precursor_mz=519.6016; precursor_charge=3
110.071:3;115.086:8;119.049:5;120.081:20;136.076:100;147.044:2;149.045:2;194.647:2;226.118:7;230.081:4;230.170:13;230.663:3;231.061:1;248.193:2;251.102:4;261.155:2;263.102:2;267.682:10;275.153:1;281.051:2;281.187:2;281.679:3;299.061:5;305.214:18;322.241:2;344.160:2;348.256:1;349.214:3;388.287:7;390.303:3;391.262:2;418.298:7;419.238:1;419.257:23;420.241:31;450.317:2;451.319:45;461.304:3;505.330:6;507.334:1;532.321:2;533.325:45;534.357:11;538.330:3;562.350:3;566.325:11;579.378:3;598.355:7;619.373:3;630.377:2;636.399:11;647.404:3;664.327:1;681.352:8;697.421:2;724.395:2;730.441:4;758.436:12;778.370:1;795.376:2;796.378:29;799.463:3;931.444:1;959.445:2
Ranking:
- [TMTpro]-NFDDYM[Oxidation]K[TMTpro] (99%)
PTMs: a TMTpro tag on the N-terminus, oxidation on M6 and a TMTpro tag on K7 | Bonds covered: 6 of 6 | Precursor neutral mass: 1555.783 Da | Order not shown by the fragments: none
Peak identities:
451.319: y_1
598.355: y_2
419.257: b_1
566.325: b_2
681.352: b_3
796.378: b_4
959.445: b_5
534.357: y_2-CH4SO
697.421: y_3-CH4SO
664.327: b_3-NH3
778.370: b_4-H2O
391.262: a_1
538.330: a_2
931.444: a_5
231.061: int DD
263.102: int FD
120.081: immonium F
136.076: immonium Y
305.214: tag ion
Apparently also in the isolation window: [TMTpro]-DLPQYGQK[TMTpro], charge 3, m/z 519.64; its peaks: b_2 533.325, y_2 579.378, b_3 630.377, y_3 636.399, b_4 758.436, y_4 799.463

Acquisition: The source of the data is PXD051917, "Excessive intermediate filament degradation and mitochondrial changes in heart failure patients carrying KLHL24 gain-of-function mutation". The biological source of the sample is Homo sapiens. The peptides result from digestion with trypsin. MS2 spectra: HCD, acquired on Orbitrap Exploris 480.